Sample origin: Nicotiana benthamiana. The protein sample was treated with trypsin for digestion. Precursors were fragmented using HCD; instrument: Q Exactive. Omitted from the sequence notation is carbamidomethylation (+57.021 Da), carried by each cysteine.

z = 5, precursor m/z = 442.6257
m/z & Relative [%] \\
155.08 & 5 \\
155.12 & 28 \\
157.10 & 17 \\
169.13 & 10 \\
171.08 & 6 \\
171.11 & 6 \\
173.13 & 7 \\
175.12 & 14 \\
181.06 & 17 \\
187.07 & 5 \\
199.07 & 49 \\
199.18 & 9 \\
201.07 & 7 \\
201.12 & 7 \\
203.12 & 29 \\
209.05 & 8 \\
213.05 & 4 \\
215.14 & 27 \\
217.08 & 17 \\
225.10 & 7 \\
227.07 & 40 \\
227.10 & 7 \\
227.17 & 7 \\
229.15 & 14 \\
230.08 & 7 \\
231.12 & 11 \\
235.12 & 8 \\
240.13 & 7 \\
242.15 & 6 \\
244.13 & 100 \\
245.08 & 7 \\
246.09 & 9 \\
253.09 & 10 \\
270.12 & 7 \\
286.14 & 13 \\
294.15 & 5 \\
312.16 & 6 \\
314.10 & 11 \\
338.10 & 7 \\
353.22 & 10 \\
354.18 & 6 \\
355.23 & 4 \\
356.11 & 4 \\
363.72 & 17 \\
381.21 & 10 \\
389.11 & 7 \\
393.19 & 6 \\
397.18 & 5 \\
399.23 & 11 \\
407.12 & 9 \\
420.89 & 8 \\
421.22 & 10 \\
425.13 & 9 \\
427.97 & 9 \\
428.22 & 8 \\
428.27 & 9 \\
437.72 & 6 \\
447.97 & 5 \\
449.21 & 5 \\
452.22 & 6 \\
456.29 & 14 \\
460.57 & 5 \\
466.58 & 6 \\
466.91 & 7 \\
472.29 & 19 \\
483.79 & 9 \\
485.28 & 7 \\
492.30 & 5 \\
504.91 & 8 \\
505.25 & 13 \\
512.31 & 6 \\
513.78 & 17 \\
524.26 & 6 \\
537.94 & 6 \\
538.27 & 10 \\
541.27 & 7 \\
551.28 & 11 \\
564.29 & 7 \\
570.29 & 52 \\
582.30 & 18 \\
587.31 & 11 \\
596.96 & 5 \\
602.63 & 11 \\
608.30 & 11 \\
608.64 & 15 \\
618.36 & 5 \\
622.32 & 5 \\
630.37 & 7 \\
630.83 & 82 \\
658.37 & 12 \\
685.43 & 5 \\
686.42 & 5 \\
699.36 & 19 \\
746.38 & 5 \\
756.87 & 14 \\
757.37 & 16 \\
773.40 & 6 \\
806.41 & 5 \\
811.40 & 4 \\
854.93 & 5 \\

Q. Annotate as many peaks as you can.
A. 157.10 is b2; 175.12 is y1; 312.16 is internal-PVD; 363.72 is y7(2+); 420.89 is y13(3+); 421.22 is y13(3+) 13C; 449.21 is internal-PVDH; 466.58 is y14(3+); 466.91 is y14(3+) 13C; 504.91 is y15(3+); 505.25 is y15(3+) 13C; 513.78 is y11(2+); 537.94 is y16(3+); 538.27 is y16(3+) 13C; 570.29 is y17(3+); 582.30 is y12(2+); 608.30 is y18(3+); 622.32 is y13-NH3(2+); 630.83 is y13(2+); 699.36 is y14(2+); 756.87 is y15(2+); 757.37 is y15(2+) 13C; 806.41 is y16(2+); 854.93 is y17(2+)

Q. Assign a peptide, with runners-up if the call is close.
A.
1. GVVMNPVDHPHGGGEGRAPIGR (99%)

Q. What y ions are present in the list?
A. y1, y7, y11, y12, y13, y14, y15, y16, y17 and y18.

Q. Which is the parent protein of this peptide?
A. Large ribosomal subunit protein uL2cz/uL2cy (rpl2-A, Q3C1N6, Nicotiana sylvestris), residues 220 to 241.

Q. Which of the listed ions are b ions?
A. b2.